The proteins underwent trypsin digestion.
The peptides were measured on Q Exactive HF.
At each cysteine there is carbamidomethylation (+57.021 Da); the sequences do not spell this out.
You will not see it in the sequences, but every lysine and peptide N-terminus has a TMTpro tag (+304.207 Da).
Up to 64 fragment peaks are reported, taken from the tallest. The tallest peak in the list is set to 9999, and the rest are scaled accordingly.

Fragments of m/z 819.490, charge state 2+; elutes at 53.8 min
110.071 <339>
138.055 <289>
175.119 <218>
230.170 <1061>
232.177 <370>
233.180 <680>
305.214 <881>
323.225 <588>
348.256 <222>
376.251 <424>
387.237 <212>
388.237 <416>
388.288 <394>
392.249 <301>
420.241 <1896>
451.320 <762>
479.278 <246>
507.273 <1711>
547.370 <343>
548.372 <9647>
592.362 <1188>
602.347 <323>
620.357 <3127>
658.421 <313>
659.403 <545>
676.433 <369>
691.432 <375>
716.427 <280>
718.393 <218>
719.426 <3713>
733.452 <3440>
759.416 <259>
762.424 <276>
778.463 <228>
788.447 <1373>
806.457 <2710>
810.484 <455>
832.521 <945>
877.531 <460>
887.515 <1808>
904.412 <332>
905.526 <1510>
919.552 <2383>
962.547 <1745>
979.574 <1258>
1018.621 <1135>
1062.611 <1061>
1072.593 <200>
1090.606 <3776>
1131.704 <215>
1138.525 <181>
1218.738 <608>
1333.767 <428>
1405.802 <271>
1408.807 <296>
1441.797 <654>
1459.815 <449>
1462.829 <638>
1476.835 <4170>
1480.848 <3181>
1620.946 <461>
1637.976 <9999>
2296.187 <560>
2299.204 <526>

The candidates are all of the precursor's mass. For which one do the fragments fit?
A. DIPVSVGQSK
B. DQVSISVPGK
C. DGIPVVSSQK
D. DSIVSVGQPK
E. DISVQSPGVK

DSIVSVGQPK, option D. Per candidate, the matched b and y ions number 3 for A, 3 for B, 3 for C, 17 for D and 7 for E.

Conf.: 0.99
Ions assigned: cleaved tag (305.214); a1 (392.249); b1 (420.241); y1 (451.320); a2 (479.278); b2 (507.273); y2 (548.372); a3 (592.362); b3-H2O (602.347); b3 (620.357); y3-H2O (658.421); y3-NH3 (659.403); y3 (676.433); a4 (691.432); y4-NH3 (716.427); b4 (719.426); y4 (733.452); a5 (778.463); b5-H2O (788.447); b5 (806.457); prec-H2O++ (810.484); y5 (832.521); a6 (877.531); b6-H2O (887.515); b6 (905.526); y6 (919.552); b7 (962.547); y7 (1018.621); a8 (1062.611); b8-H2O (1072.593); b8 (1090.606); y8 (1131.704); y9 (1218.738); prec (1637.976)